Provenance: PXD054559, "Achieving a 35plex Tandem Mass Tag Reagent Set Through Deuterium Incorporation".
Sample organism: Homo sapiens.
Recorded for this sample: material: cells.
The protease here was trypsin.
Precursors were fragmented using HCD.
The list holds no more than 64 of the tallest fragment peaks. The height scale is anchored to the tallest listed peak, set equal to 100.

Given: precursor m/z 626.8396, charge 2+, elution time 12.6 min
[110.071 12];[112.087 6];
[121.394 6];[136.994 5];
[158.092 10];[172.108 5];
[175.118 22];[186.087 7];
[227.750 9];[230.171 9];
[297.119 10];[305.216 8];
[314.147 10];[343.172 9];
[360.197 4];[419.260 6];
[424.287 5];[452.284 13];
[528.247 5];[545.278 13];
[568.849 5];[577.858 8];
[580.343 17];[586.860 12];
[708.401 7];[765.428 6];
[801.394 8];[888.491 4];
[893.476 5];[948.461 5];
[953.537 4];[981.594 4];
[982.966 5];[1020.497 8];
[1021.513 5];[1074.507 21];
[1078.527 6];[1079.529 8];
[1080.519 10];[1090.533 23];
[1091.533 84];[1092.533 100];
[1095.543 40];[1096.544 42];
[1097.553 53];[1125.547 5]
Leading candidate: [TMTpro]-FQQGQQGR
How sure: confident, 99%
Modified residues: a TMTpro tag on the N-terminus | Calculated monoisotopic mass: 1251.6645 Da | Intensity explained: 21% | Protein match: ATP-dependent RNA helicase DDX54 (DDX54, Q8TDD1) | Protein positions: 604-611 | Taxon: Homo sapiens | Residues the ladder does not order: Q6-G7
Fragment annotation:
[110.071 12] [none];[112.087 6] [Imm-R-NH3];
[121.394 6] [none];[136.994 5] [none];
[158.092 10] [y1-NH3];[172.108 5] [none];
[175.118 22] [y1];[186.087 7] [none];
[227.750 9] [none];[230.171 9] [none];
[297.119 10] [none];[305.216 8] [tag ion];
[314.147 10] [none];[343.172 9] [y3-NH3];
[360.197 4] [y3];[419.260 6] [none];
[424.287 5] [a1];[452.284 13] [b1];
[528.247 5] [y5-NH3];[545.278 13] [y5];
[568.849 5] [none];[577.858 8] [none];
[580.343 17] [b2];[586.860 12] [none];
[708.401 7] [b3];[765.428 6] [b4];
[801.394 8] [y7];[888.491 4] [none];
[893.476 5] [b5];[948.461 5] [none];
[953.537 4] [none];[981.594 4] [none];
[982.966 5] [none];[1020.497 8] [none];
[1021.513 5] [none];[1074.507 21] [none];
[1078.527 6] [none];[1079.529 8] [none];
[1080.519 10] [none];[1090.533 23] [none];
[1091.533 84] [none];[1092.533 100] [none];
[1095.543 40] [none];[1096.544 42] [none];
[1097.553 53] [none];[1125.547 5] [none]